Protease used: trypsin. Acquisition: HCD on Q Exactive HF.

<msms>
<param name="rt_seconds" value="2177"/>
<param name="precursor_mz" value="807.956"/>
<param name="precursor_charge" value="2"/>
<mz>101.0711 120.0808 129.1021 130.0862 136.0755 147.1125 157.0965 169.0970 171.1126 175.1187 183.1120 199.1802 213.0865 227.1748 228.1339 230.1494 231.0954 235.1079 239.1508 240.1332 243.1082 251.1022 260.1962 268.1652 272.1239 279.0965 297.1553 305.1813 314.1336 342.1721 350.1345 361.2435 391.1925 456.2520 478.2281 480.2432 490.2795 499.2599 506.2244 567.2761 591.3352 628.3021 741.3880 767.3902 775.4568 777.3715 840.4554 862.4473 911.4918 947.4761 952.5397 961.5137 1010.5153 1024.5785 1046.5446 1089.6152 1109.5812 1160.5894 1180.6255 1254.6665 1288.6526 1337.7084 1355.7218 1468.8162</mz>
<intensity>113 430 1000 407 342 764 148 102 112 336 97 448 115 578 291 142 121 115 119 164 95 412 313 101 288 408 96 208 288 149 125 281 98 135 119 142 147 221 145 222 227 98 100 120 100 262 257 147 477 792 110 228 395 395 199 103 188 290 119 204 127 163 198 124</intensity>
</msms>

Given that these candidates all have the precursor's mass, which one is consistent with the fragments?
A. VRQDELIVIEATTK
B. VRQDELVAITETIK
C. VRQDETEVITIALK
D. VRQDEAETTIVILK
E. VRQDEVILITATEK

VRQDELVAITETIK, candidate B.

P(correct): 0.99
Interpreted peaks:
Q immonium	101.0711
y(1)-H2O	129.1021
y(1)-NH3	130.0862
y(1)	147.1125
b(2)-NH3	239.1508
y(2)	260.1962
y(3)	361.2435
b(8) 2+	456.2520
y(4)	490.2795
b(4)	499.2599
y(5)	591.3352
b(5)	628.3021
b(6)	741.3880
y(7)	775.4568
b(7)	840.4554
b(8)	911.4918
b(9)	1024.5785
b(11)	1254.6665
b(12)-H2O	1337.7084
b(12)	1355.7218
b(13)	1468.8162